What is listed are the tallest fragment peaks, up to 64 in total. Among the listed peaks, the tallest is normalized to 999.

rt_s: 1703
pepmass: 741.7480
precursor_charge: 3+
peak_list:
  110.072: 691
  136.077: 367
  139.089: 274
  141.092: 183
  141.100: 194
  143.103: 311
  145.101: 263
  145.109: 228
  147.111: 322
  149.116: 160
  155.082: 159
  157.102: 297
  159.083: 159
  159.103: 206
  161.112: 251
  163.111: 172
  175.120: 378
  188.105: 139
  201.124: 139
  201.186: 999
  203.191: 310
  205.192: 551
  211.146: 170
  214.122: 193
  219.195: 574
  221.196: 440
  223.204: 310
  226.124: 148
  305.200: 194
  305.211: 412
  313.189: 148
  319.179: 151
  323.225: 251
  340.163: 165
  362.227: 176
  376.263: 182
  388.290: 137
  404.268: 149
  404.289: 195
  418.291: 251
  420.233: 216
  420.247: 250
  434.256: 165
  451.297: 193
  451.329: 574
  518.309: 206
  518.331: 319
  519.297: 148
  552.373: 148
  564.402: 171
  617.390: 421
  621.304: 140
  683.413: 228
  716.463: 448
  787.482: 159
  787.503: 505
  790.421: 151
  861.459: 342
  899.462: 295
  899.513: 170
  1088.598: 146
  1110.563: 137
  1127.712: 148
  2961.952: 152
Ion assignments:
- Imm-H, 110.072
- b1, 404.289
- y1, 451.329
- b2, 518.331
- y2, 552.373
- b3, 617.390
- y3, 683.413
- b4, 716.463
- b5, 787.503
First choice: (itraq8)-VNVVAPGFVHTDMTK(itraq8)
Reliability: 99%
Modified residues: an iTRAQ 8-plex tag on the N-terminus and an iTRAQ 8-plex tag on K15
Mass error: -5.4 ppm
Explained intensity: 21%
From protein: 3-ketoacyl-[acyl-carrier-protein] reductase beta subunit (CBR4, A0ABI7WR61)
Precursor neutral mass: 2222.222 Da

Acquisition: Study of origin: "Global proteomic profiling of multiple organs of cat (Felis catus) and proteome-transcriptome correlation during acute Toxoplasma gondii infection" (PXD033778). The origin of the sample is Felis catus. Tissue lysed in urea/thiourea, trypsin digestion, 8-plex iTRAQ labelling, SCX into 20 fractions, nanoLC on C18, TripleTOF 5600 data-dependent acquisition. Peptides were produced with trypsin as the protease. Data were collected on TripleTOF 5600.